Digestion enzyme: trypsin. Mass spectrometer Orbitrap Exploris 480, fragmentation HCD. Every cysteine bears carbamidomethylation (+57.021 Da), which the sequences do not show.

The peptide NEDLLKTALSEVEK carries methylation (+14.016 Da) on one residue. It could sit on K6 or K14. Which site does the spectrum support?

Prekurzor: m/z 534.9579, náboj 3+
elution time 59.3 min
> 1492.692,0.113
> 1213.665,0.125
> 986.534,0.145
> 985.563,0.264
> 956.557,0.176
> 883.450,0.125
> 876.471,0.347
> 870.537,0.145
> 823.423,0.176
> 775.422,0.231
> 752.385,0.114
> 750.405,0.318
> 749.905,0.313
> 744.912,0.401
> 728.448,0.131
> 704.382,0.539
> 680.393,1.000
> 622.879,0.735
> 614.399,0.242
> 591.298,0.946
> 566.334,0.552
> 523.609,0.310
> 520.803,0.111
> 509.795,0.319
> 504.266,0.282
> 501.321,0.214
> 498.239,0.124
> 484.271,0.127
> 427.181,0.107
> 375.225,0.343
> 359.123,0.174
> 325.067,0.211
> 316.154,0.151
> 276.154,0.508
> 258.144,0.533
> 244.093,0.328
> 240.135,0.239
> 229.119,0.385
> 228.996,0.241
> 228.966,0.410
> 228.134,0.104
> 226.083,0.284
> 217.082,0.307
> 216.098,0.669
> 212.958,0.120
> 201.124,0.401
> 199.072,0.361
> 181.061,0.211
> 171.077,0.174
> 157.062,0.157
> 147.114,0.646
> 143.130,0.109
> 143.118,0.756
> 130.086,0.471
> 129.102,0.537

The location is K6: NEDLLK[Methyl]TALSEVEK. The site that agrees with y1 at 147.114, y5 at 591.298 and y6 at 704.382 is K6 and not K14.

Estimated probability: 90%
Identified fragments: y1-H2O = 129.102; y1-NH3 = 130.086; y1 = 147.114; internal SE-H2O = 199.072; internal LS = 201.124; a2 = 216.098; internal SE = 217.082; b2-H2O = 226.083; internal DL = 229.119; b2 = 244.093; y2-H2O = 258.144; y2 = 276.154; internal SEV = 316.154; b3 = 359.123; y3 = 375.225; y4 = 504.266; y9²⁺ = 509.795; y10²⁺ = 566.334; y5 = 591.298; y11²⁺ = 622.879; y12²⁺ = 680.393; y6 = 704.382; y13²⁺ = 744.912; y7 = 775.422; y8 = 876.471